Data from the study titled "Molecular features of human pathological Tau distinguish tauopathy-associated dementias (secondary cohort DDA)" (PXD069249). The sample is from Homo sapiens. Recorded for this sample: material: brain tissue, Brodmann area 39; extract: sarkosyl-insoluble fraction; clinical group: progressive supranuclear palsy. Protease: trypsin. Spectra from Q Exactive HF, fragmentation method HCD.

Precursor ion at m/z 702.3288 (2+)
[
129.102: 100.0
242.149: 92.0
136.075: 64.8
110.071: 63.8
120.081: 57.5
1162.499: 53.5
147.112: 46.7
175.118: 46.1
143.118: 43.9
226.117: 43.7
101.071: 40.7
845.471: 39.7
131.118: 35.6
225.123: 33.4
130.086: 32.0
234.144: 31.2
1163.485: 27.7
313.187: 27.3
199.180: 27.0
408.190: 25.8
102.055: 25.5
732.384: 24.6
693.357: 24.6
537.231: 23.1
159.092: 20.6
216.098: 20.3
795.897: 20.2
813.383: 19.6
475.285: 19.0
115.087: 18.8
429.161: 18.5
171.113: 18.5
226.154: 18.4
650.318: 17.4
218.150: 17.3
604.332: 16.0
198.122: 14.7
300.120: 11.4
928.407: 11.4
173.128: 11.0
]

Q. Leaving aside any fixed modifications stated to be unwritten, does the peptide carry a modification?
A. No modifications to list.

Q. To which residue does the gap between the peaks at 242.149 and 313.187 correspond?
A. Delta = 71.038; match: alanine (A) (residue mass 71.037).

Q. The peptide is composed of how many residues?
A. Residue count: 12.

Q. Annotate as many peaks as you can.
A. 147.112: y1, 218.150: y2, 408.190: y4, 537.231: y5, 650.318: y6, 813.383: y7, 928.407: y8, 1162.499: y10, 242.149: b2, 313.187: b3, 129.102: y1-H2O, 130.086: y1-NH3, 225.123: b2-NH3, 101.071: imm. Q, 102.055: imm. E, 136.075: imm. Y

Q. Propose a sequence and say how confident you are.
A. IQAYDYLECSAK
Probability correct: 99%

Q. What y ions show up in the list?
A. y1, y2, y4, y5, y6, y7, y8 and y10.

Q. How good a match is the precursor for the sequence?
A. Since the calculated m/z is 702.3292, the error works out to -0.6 ppm.

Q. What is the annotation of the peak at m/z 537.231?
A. Ion y5 is the peak at m/z 537.231: the last 5 residues (ECSAK), charge 1+.